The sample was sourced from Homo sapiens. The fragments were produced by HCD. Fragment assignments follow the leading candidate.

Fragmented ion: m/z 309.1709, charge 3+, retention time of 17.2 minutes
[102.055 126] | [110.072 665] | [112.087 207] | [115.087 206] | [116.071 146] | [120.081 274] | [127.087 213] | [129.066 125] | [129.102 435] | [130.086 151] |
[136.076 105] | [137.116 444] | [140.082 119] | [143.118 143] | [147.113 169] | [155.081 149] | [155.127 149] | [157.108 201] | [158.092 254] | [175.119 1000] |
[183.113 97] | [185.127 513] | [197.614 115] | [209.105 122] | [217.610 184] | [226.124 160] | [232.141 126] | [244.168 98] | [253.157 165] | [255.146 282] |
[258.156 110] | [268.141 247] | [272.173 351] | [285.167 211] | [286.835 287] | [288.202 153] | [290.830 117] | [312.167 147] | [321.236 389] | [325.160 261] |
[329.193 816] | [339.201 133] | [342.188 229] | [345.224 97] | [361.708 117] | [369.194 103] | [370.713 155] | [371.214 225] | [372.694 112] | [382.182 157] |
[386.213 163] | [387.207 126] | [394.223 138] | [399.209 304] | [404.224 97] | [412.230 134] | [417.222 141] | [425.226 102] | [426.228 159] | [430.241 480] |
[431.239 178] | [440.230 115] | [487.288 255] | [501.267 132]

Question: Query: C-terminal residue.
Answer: That is arginine (R).

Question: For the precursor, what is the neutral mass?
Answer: From (m/z − 1.00728) × 3 we get 924.491 Da.

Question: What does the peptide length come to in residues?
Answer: Number of residues: 9.

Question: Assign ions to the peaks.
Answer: immonium R-17 at 112.087 | y1-18 at 157.108 | a2 at 158.092 | y1 at 175.119 | y2-17 at 255.146 | y2 at 272.173 | y3-17 at 312.167 | b3-17 at 325.160 | y3 at 329.193 | b3 at 342.188 | y7-18^2+ at 361.708 | y7^2+ at 370.713 | a4 at 371.214 | b4-17 at 382.182 | b4 at 399.209 | y4-18 at 412.230 | y8-17^2+ at 426.228 | y4 at 430.241

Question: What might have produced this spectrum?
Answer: GQRGPTGPR (90%)

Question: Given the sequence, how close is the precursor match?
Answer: We calculate m/z 309.1703, so the error is +2.1 ppm.

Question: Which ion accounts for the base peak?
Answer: m/z 175.119 = y1; the last residue (R), charge 1+.